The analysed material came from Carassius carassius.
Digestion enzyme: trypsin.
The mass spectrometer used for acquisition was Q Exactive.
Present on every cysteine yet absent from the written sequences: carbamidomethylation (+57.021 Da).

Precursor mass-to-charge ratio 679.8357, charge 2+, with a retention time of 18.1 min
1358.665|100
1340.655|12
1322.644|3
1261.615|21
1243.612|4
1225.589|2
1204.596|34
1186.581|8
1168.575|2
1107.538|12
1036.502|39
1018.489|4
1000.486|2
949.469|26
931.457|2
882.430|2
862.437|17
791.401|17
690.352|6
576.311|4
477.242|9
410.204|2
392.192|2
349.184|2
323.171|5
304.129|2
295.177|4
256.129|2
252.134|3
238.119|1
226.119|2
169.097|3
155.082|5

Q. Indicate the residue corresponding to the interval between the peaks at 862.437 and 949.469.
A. For a gap of 87.032, the match is serine (S), with residue mass 87.032.

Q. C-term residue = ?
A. The residue is arginine (R).

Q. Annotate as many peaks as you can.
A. 155.082 b2, 169.097 internal PA, 226.119 internal GPA, 238.119 internal PAS-H2O, 252.134 b3, 256.129 internal PAS, 295.177 a4, 323.171 b4, 349.184 y3, 392.192 b5-H2O, 410.204 b5, 477.242 y5, 576.311 y6, 690.352 y7, 791.401 y8, 862.437 y9, 882.430 b10, 931.457 y10-H2O, 949.469 y10, 1018.489 y11-H2O, 1036.502 y11, 1107.538 y12, 1186.581 y13-H2O, 1204.596 y13, 1243.612 y14-H2O, 1261.615 y14, 1358.665 precursor

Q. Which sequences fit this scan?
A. PGPASSATNVGASSR
How sure: firm